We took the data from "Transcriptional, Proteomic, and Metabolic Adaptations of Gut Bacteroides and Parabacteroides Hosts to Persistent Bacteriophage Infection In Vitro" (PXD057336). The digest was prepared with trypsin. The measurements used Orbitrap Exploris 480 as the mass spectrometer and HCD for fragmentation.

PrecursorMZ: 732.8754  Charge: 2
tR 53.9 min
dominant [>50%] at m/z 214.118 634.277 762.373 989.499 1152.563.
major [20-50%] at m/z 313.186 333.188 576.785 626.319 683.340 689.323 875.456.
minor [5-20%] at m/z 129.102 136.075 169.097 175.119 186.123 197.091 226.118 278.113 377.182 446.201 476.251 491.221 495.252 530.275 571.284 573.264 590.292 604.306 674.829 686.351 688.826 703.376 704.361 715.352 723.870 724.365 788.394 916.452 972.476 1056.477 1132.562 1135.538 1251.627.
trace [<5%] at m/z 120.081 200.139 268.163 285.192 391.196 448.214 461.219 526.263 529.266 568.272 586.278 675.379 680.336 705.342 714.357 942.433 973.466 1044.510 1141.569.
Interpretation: VNVYNIKGEDTGR (99%)
Monoisotopic mass: 1463.7369 Da; Precursor mass error: -0.4 ppm; Matched intensity: 81%; Backbone bonds with an ion: 10 of 12; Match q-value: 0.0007; Order taken from the database: G8-E9, T11-G12
Fragment matches:
214.118  b2
762.373  y7
634.277  y6
989.499  y9
1152.563  y10
313.186  b3
333.188  y3
576.785  y10++
626.319  y11++
875.456  y8
683.340  y12++
724.365  precursor-NH3++
1251.627  y11
136.075  imm(Y)
175.119  y1
1132.562  b10
1135.538  y10-NH3
703.376  b6
377.182  int(NVY)
590.292  b5
972.476  y9-NH3
186.123  a2
495.252  y9++
278.113  int(YN)
197.091  b2-NH3
686.351  b6-NH3
723.870  precursor-H2O++
573.264  b5-NH3
476.251  b4
674.829  y12-NH3++
491.221  int(NVYN)
448.214  y4
285.192  a3
675.379  a6
568.272  y10-NH3++
391.196  int(YNI)